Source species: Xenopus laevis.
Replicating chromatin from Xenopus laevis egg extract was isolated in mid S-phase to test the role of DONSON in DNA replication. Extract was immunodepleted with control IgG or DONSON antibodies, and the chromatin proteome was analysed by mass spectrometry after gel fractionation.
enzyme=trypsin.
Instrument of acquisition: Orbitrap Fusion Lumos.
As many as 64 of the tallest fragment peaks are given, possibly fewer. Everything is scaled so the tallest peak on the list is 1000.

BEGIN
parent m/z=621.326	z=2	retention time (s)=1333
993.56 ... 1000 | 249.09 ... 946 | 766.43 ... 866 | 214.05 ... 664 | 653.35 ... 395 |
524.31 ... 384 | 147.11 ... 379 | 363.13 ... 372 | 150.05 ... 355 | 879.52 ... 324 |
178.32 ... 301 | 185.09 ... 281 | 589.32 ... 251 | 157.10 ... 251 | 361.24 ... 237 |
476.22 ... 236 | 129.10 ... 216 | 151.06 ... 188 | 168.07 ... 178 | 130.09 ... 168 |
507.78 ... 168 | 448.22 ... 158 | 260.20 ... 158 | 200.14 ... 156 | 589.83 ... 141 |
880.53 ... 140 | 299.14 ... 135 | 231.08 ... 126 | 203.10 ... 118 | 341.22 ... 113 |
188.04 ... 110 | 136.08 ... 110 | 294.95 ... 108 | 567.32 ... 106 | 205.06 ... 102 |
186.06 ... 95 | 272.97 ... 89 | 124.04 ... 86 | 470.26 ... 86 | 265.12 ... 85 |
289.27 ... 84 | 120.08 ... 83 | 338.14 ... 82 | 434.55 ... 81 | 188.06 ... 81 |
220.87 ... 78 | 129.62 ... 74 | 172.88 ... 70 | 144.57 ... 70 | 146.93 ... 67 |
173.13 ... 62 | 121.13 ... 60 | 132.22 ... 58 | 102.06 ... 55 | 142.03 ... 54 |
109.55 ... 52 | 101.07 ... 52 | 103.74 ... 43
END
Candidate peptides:
1. TM[+15.9949]NLLEYTIK, probability 99%
Modified residues: oxidation on M2
Molecular formula: C55H92N12O18S
Calculated monoisotopic mass: 1240.6373 Da
Bonds covered: 8 of 9
Measured neutral mass: 1240.637 Da
Fragment annotation: immonium E = 102.06 | y1-H2O = 129.10 | y1-NH3 = 130.09 | immonium Y = 136.08 | y1 = 147.11 | b2-CH4SO = 185.09 | b2-H2O = 231.08 | b2 = 249.09 | y2 = 260.20 | int YT = 265.12 | b3-CH4SO = 299.14 | int NLL = 341.22 | y3 = 361.24 | b3 = 363.13 | a4 = 448.22 | int NLLE = 470.26 | b4 = 476.22 | y4 = 524.31 | parent-CH4SO(2+) = 589.32 | y5 = 653.35 | y6 = 766.43 | y7 = 879.52 | y8 = 993.56